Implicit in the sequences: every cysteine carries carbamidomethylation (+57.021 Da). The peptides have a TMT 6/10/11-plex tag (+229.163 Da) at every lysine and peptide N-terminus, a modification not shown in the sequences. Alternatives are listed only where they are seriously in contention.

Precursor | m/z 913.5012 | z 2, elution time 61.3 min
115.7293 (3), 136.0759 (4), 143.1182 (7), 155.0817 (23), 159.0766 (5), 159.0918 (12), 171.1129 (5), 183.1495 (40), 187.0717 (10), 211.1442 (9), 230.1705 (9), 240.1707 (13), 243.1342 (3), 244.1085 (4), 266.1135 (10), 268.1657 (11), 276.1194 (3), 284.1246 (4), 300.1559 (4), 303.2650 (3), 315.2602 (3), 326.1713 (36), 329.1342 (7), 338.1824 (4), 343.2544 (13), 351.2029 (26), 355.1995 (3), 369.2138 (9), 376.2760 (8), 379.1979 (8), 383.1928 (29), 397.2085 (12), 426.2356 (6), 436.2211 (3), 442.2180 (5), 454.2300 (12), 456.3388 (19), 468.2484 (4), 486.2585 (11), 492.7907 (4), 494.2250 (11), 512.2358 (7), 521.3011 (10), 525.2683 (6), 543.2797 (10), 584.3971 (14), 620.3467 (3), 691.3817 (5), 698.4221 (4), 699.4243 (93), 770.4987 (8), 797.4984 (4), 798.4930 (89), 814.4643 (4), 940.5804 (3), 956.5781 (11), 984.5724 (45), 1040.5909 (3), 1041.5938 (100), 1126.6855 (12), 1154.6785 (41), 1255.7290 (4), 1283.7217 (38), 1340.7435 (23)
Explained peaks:
276.1194 → y3 +DAA
486.2585 → y5 +PI
543.2797 → y6 +G
343.2544 → b1 +L
456.3388 → b2 +I
584.3971 → b3 +Q
699.4243 → b4 +D
798.4930 → b5 +V
984.5724 → b6 +W
1041.5938 → b7 +G
1154.6785 → b8 +I
1283.7217 → b9 +E
1340.7435 → b10 +G
468.2484 → y5-H2O
525.2683 → y6-H2O
315.2602 → a1
770.4987 → a5
956.5781 → a6
1126.6855 → a8
1255.7290 → a9
143.1182 → int. GI-CO
155.0817 → int. GP
159.0766 → int. EG-CO
171.1129 → int. GI
183.1495 → int. PI-CO
187.0717 → int. EG
211.1442 → int. PI
243.1342 → int. IE
244.1085 → int. WG
266.1135 → int. EGP-H2O
268.1657 → int. GPI
284.1246 → int. EGP
300.1559 → int. GIE
326.1713 → int. PID
383.1928 → int. GPID
397.2085 → int. IEGP
159.0918 → imm. W
230.1705 → cleaved tag
Proposed peptide: LIQDVWGIEGPIDAA [near certain]
Modifications: only the fixed ones; Formula: C81[13C]4H133N18[15N]O25; Calculated monoisotopic mass: 1824.9825 Da; Precursor error: +3.0 ppm; Intensity explained: 82%; Bond coverage: 11 of 14; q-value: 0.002; Measured neutral mass: 1824.988 Da; Specificity: one end was not made by the enzyme; Order taken from the database: P11-I12, D13-A15

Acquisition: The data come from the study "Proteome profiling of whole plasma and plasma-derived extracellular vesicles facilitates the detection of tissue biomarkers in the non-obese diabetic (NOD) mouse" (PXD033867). Sample source (organism): Mus musculus. Protease for the digest: trypsin. Instrument: Q Exactive HF, HCD.